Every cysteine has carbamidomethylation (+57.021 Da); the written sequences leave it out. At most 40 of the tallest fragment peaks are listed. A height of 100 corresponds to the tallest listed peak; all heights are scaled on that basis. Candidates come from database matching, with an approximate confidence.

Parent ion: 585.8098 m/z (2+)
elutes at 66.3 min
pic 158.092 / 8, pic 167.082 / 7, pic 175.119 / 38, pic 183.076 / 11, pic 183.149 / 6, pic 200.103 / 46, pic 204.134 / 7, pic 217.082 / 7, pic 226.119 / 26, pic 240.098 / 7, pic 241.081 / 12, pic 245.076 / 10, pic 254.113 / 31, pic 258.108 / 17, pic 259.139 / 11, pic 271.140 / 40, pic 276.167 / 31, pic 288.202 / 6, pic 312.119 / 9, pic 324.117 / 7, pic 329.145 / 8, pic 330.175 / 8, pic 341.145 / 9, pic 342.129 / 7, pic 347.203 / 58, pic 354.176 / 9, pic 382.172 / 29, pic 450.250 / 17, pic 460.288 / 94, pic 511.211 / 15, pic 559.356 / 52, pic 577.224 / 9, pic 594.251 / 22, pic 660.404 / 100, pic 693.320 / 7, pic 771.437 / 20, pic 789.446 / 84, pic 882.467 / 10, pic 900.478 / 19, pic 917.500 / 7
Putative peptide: (-17.03)-QAAQETVLATR 99%
Modified residues: cyclisation to pyroglutamate on the N-terminus | Chemical formula: C49H83N15O18 | Monoisotopic mass: 1169.6041 Da | Mass error: +0.9 ppm | Bond coverage: 9 of 10 | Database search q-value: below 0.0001 | From protein: Type I secretion outer membrane protein, TolC family (SPO1240, Q5LU19) | Position in protein: 121-131 | Residues the ladder does not order: Q1-A2
Peak identities:
pic 158.092 / 8 "y1-NH3", pic 167.082 / 7 "unknown", pic 175.119 / 38 "y1", pic 183.076 / 11 "b2", pic 183.149 / 6 "unknown", pic 200.103 / 46 "int(AQ)", pic 204.134 / 7 "unknown", pic 217.082 / 7 "unknown", pic 226.119 / 26 "a3", pic 240.098 / 7 "int(QE-H2O)", pic 241.081 / 12 "unknown", pic 245.076 / 10 "unknown", pic 254.113 / 31 "b3", pic 258.108 / 17 "int(QE)", pic 259.139 / 11 "y2-NH3", pic 271.140 / 40 "int(AAQ)", pic 276.167 / 31 "y2", pic 288.202 / 6 "unknown", pic 312.119 / 9 "unknown", pic 324.117 / 7 "unknown", pic 329.145 / 8 "int(AQE)", pic 330.175 / 8 "y3-NH3", pic 341.145 / 9 "unknown", pic 342.129 / 7 "unknown", pic 347.203 / 58 "y3", pic 354.176 / 9 "a4", pic 382.172 / 29 "b4", pic 450.250 / 17 "y8-H2O 2+", pic 460.288 / 94 "y4", pic 511.211 / 15 "b5", pic 559.356 / 52 "y5", pic 577.224 / 9 "unknown", pic 594.251 / 22 "b6-H2O", pic 660.404 / 100 "y6", pic 693.320 / 7 "b7-H2O", pic 771.437 / 20 "y7-H2O", pic 789.446 / 84 "y7", pic 882.467 / 10 "unknown", pic 900.478 / 19 "y8-NH3", pic 917.500 / 7 "y8"

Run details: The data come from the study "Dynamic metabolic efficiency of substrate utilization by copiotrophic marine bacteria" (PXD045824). Species listed for the study: Alteromonas macleodii and Ruegeria pomeroyi DSS-3. Recorded for this sample: strain: DSS-3; material: cells; medium: acetate. The peptides come from proteins digested with trypsin. Instrument | Orbitrap Fusion.